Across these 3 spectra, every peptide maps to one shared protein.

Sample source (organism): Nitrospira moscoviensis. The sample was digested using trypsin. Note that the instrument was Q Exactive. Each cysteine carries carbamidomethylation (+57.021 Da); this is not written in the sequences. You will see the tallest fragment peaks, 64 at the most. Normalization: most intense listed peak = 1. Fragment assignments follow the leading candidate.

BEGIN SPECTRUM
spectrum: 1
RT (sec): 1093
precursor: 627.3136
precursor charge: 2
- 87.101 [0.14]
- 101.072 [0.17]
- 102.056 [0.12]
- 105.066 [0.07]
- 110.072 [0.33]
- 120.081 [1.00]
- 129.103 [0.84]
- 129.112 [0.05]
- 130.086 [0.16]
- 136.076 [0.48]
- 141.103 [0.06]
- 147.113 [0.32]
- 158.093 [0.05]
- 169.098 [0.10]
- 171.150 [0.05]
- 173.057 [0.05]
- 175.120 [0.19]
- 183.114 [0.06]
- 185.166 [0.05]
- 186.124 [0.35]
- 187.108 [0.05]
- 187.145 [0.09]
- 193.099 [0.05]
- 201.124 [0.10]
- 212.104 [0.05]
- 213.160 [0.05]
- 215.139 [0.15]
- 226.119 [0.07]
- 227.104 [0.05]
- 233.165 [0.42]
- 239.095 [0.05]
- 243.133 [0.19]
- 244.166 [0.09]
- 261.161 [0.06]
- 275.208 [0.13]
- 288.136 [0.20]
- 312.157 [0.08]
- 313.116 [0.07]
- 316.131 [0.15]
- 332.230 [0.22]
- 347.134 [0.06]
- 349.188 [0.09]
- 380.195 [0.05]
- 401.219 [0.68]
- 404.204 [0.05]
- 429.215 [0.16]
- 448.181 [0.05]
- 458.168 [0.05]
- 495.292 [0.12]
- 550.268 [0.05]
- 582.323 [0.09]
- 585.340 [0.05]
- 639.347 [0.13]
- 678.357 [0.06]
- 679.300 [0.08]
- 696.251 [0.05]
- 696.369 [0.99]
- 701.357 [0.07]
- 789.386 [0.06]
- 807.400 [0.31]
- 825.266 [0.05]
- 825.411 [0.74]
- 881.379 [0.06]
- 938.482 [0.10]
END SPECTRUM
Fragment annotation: imm. Q (101.07), imm. E (102.06), imm. F (120.08), y1-H2O (129.10), y1-NH3 (130.09), imm. Y (136.08), y1 (147.11), internal-GK (186.12), internal-IE-CO (215.14), internal-FI-CO (233.17), internal-IE (243.13), internal-FI (261.16), y2 (275.21), a3 (288.14), b3 (316.13), y3 (332.23), internal-YGK (349.19), a4 (401.22), y8-H2O²⁺ (404.20), b4 (429.22), y4 (495.29), y5 (582.32), y6 (639.35), y7-H2O (678.36), y7 (696.37), y8-H2O (807.40), y8 (825.41)
Proposed peptides:
  [Gln->pyro-Glu]-QGFIEGGSYGKK (prob. 99%)

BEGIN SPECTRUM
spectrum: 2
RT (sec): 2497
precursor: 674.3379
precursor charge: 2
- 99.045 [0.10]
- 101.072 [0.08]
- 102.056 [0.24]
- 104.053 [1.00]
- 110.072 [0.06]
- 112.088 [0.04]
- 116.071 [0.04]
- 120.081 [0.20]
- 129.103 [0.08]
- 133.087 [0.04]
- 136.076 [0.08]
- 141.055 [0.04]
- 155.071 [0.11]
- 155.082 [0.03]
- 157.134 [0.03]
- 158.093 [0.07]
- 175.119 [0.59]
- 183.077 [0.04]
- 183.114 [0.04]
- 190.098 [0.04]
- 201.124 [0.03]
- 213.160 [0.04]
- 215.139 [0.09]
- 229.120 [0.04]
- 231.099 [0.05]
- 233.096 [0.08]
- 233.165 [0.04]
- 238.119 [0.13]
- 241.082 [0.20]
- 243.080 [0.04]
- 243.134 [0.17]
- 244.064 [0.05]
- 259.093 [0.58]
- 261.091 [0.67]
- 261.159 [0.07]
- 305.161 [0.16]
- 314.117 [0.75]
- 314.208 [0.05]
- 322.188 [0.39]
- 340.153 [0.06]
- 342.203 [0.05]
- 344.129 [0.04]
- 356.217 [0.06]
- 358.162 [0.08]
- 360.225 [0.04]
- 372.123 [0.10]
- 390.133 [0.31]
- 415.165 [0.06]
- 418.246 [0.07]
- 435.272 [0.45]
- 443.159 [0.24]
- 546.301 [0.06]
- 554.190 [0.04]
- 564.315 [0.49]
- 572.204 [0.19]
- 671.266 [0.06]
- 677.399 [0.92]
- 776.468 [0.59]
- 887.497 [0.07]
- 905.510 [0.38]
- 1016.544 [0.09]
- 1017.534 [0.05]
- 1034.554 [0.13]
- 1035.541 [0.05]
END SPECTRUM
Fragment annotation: imm. Q (101.07), imm. E (102.06), imm. M (104.05), imm. R-NH3 (112.09), imm. F (120.08), a2 (155.08), y1-NH3 (158.09), y1 (175.12), b2 (183.08), internal-EV-CO (201.12), internal-VL (213.16), internal-LE-CO (215.14), internal-EV (229.12), internal-EE-CO (231.10), internal-ME-CO (233.10), internal-LF-CO (233.17), internal-EE-H2O (241.08), internal-ME-H2O (243.08), internal-LE (243.13), internal-EE (259.09), internal-ME (261.09), internal-LF (261.16), y2-NH3 (305.16), b3 (314.12), y2 (322.19), internal-EEV-H2O (340.15), internal-EVL (342.20), internal-LEL (356.22), internal-EEV (358.16), internal-MEE-H2O (372.12), internal-MEE (390.13), a4 (415.17), y3-NH3 (418.25), y3 (435.27), b4 (443.16), y4-H2O (546.30), b5-H2O (554.19), y4 (564.32), b5 (572.20), b6 (671.27), y5 (677.40), y6 (776.47), y7-H2O (887.50), y7 (905.51), y8-H2O (1016.54), y8-NH3 (1017.53), y8 (1034.55)
Proposed peptides:
  [Gln->pyro-Glu]-QAMEEVLELFR (prob. 99%)

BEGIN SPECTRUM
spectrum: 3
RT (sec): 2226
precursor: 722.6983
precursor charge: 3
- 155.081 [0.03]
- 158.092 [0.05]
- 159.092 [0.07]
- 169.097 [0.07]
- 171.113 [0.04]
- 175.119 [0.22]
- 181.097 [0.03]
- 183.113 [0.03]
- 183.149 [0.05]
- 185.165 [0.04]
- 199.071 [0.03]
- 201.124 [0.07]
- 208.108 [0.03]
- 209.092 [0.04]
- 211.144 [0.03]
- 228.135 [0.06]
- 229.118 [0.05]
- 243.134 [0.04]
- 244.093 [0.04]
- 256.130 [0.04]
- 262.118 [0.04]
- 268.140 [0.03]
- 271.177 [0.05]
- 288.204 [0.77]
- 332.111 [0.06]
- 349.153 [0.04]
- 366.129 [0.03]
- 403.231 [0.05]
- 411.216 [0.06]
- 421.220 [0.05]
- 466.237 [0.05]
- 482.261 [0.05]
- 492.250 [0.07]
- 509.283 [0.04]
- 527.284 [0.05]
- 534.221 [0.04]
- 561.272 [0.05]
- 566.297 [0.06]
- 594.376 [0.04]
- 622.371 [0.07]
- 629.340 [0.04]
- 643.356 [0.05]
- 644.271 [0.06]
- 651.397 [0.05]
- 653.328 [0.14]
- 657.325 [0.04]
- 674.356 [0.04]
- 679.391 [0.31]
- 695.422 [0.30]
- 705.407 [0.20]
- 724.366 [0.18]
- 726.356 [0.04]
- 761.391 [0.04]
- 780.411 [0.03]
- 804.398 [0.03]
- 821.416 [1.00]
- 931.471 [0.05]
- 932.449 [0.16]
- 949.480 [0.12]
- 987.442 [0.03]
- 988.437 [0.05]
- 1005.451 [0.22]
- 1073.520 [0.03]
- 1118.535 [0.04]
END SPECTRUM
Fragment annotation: y1-NH3 (158.09), internal-PA (169.10), b2 (171.11), y1 (175.12), internal-DL-CO (201.12), internal-VQ (228.14), internal-DL (229.12), internal-IE (243.13), internal-EN (244.09), internal-PAS (256.13), internal-NF (262.12), y2-NH3 (271.18), y2 (288.20), internal-SED (332.11), internal-NFS (349.15), internal-SYD (366.13), y3 (403.23), y7²⁺ (411.22), y8-H2O²⁺ (466.24), b5 (527.28), internal-PASYD (534.22), y4 (566.30), y5 (653.33), b6-NH3 (657.33), b6 (674.36), y6 (724.37), b7 (761.39), y7-NH3 (804.40), y7 (821.42), y8-H2O (931.47), y8-NH3 (932.45), y8 (949.48), b9-H2O (987.44), b9-NH3 (988.44), b9 (1005.45), b10 (1118.54)
Proposed peptides:
  LGIENFSEDLVQPASYDLR (prob. 99%)

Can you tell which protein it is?
Putative dCTP deaminase (NITMOv2_3786, A0A0K2GHR9).

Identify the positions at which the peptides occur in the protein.
LGIENFSEDLVQPASYDLR (17-35), QAMEEVLELFR (239-249), QGFIEGGSYGKK (280-291).

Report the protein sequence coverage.
Coverage = 42/304 residues = 14%.